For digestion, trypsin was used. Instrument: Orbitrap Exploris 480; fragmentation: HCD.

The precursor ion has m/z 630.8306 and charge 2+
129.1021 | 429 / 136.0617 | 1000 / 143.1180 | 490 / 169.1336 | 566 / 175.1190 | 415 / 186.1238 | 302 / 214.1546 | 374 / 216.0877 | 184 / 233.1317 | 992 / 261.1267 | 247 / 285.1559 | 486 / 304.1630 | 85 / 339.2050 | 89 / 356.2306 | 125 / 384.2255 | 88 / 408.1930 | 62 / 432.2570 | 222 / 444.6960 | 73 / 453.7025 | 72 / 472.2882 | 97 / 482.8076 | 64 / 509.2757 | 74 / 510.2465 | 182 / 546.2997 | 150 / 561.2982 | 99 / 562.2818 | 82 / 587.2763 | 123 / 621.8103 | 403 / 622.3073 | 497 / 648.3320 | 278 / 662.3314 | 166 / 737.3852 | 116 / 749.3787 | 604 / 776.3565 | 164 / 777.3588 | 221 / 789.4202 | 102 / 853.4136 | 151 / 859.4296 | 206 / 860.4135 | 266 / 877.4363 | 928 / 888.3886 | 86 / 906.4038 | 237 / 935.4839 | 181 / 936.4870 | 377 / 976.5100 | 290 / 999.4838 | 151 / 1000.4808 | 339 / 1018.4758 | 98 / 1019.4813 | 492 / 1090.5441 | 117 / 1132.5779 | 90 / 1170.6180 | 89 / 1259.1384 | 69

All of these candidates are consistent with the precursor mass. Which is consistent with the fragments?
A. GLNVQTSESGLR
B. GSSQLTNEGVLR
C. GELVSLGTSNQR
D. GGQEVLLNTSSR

A (GLNVQTSESGLR). Matches among the b and y ions: 10 for A, 1 for B, 2 for C and 1 for D.

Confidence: 0.99
Peak identities: 175.1190 = y1 +R, 432.2570 = y4 +SGL, 561.2982 = y5 +E, 648.3320 = y6 +S, 749.3787 = y7 +T, 877.4363 = y8 +Q, 976.5100 = y9 +V, 1090.5441 = y10 +N, 285.1559 = b3 +GLN, 384.2255 = b4 +V, 859.4296 = y8-H2O, 860.4135 = y8-NH3, 143.1180 = a2, 356.2306 = a4